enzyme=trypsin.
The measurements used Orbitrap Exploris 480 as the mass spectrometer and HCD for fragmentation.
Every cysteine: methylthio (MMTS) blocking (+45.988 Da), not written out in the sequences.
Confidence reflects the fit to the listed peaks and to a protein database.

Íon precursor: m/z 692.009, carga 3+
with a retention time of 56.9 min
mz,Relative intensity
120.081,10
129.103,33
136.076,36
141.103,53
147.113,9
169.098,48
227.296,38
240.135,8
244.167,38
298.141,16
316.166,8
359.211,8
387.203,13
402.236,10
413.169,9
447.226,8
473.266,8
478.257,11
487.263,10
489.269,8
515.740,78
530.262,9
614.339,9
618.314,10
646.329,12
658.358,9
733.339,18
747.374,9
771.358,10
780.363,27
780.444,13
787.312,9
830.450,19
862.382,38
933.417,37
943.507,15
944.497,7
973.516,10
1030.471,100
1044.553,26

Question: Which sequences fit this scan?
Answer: {"APAFKPPAYTPAEDESSAPK": 0.99}

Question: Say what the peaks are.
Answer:
1030.471 y10
515.740 y10^2
141.103 a2
169.098 b2
244.167 y2
862.382 y8
933.417 y9
136.076 immonium Y
129.103 y1-H2O
780.363 y15^2
1044.553 b10
733.339 y7
298.141 int(PAE)
943.507 b9
387.203 b4
780.444 b8
771.358 y15-H2O^2
402.236 y4
618.314 y6
120.081 immonium F
413.169 int(PAED)
530.262 int(PPAYT)
147.113 y1
359.211 a4
489.269 y5
240.135 b3
316.166 int(PAF)

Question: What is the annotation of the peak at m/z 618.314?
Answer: That's y6 at m/z 618.314, in other words the last 6 residues (ESSAPK), charge 1+.

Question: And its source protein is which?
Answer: Thioredoxin superfamily protein (At5g14240, Q9LYA5), residues 32 to 51; the same sequence is also encoded elsewhere (other genes: 1).

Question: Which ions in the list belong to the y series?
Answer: y1, y2, y4, y5, y6, y7, y8, y9, y10 and y15.